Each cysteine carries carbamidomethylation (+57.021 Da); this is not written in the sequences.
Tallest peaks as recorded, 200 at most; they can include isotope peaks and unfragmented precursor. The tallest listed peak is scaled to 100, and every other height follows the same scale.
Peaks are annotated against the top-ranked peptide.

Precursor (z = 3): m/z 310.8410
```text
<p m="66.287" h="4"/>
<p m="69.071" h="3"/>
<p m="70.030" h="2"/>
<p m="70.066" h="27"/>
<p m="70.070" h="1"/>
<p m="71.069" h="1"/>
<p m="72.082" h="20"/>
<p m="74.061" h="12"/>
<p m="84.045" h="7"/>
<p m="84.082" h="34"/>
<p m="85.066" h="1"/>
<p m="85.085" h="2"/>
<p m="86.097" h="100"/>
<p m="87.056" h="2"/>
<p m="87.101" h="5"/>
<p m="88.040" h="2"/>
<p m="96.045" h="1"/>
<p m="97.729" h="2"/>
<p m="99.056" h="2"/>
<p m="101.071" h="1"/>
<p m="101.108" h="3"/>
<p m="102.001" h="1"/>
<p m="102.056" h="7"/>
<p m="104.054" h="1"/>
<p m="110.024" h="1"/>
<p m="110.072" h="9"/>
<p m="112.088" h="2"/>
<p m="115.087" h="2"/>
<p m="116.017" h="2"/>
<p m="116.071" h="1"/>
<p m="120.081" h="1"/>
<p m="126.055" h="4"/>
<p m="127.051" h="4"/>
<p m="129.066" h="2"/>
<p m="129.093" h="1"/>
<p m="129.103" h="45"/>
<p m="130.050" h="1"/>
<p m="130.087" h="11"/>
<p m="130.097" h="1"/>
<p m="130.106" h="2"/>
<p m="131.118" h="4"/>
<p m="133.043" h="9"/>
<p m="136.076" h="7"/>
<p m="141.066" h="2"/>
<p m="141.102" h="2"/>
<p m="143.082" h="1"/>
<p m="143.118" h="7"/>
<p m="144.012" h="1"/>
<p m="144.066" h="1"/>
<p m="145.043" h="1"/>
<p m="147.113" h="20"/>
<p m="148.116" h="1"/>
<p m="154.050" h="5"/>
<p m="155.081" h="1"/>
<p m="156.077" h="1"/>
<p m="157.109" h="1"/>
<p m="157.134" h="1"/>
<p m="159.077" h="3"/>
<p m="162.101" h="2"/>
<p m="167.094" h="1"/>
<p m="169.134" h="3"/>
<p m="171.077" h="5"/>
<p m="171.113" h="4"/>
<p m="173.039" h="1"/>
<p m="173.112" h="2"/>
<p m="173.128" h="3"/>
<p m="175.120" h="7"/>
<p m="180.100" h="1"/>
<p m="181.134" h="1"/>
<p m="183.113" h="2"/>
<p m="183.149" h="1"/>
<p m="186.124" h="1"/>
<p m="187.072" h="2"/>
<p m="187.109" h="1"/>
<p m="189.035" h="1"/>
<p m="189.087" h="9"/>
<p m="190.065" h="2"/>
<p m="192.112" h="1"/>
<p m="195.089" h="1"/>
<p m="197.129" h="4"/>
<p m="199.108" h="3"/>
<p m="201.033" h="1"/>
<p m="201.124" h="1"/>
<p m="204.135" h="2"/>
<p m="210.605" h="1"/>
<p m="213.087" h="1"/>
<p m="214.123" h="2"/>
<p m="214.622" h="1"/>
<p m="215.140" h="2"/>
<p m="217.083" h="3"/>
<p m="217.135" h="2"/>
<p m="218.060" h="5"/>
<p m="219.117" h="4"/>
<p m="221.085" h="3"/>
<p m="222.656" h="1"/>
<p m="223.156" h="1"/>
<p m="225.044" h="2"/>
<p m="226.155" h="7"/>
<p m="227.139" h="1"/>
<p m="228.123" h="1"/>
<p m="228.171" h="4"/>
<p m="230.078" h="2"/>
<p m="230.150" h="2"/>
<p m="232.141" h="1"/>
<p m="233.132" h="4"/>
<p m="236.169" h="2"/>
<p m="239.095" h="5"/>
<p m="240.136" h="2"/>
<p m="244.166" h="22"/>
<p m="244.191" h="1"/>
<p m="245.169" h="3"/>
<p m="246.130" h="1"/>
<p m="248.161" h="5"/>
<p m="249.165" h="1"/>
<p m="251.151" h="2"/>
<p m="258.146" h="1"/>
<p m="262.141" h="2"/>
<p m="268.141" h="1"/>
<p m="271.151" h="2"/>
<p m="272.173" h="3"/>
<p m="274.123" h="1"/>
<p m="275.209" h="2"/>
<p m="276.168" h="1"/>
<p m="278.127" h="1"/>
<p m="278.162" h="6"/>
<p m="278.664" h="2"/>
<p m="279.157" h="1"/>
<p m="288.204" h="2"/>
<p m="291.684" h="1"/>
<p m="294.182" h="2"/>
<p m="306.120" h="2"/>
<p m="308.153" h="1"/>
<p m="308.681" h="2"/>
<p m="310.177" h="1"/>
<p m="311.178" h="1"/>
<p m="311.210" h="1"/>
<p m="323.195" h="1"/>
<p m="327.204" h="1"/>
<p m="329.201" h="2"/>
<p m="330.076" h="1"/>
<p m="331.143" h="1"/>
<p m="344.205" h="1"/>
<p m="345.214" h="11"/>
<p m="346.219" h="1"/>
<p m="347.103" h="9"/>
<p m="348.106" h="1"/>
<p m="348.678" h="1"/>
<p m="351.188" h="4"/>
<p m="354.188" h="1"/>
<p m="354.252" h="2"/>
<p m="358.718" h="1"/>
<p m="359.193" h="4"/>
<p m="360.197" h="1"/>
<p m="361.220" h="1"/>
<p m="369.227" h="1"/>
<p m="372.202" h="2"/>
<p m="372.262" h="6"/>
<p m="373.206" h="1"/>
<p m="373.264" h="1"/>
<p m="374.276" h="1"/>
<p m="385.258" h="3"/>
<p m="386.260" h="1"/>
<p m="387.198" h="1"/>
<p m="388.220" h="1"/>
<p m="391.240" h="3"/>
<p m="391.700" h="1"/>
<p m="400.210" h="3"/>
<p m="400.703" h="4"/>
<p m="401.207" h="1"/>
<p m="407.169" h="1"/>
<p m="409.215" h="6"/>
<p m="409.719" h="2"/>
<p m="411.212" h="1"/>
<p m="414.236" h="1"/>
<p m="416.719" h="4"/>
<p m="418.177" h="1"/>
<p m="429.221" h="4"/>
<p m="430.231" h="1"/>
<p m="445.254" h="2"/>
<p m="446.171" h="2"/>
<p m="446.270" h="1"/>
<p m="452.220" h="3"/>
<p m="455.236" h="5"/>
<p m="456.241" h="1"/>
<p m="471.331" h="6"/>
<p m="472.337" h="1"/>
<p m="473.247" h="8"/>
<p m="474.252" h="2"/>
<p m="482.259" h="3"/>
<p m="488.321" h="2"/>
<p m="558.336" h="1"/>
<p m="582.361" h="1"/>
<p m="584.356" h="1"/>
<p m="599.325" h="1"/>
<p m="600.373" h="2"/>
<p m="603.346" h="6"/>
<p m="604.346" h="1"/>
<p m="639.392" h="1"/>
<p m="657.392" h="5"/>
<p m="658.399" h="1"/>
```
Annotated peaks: y1 +K at 147.11, y1(2+) at 74.06, y2 +P at 244.17, y3 +K at 372.26, y4 +V at 471.33, y4(2+) at 236.17, y5 +E at 600.37, y6 +G at 657.39, y6(2+) at 329.20, y7(2+) +C at 409.22, b2 +LC at 274.12, b3 +G at 331.14, y1-H2O at 129.10, y1-NH3 at 130.09, y2-H2O at 226.16, y2-NH3 at 227.14, y3-H2O at 354.25, y5-H2O at 582.36, y5-H2O(2+) at 291.68, y6-H2O at 639.39, y7-H2O(2+) at 400.21, y7-NH3(2+) at 400.70, a2 at 246.13, internal CGE at 347.10, internal GEVK at 414.24, internal CGEV at 446.17, immonium P at 70.07, immonium V at 72.08, immonium E-H2O at 84.05, immonium K-NH3 at 84.08, immonium L/I at 86.10, immonium K at 101.11, immonium E at 102.06, immonium C(cam) at 133.04, immonium P isotope at 71.07, immonium K-NH3 isotope at 85.09, immonium L/I isotope at 87.10, y1 isotope at 148.12, y2 isotope at 245.17, internal CGE isotope at 348.11, y3 isotope at 373.26, y7-NH3(2+) isotope at 401.21, y7(2+) isotope at 409.72, y4 isotope at 472.34, y6 isotope at 658.40
Best candidate: LCGEVKPK (confidence 0.99)
PTMs: only the fixed ones
Chemical formula: C40H71N11O12S
Mass error: +0.8 ppm
Backbone bonds with an ion: 7 of 7
Source protein: Kinesin-like protein KIF21A (Kif21a, Q9QXL2)
Protein's organism: Mus musculus
Neutral mass: 929.501 Da
Residues whose order the peaks leave open: none

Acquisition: organism=Mus musculus. The sample: material: whole brain; genotype: wild type (Grb2 fl/fl control). Proteolysis was carried out with trypsin. Instrument = Q Exactive Plus; fragmentation = HCD.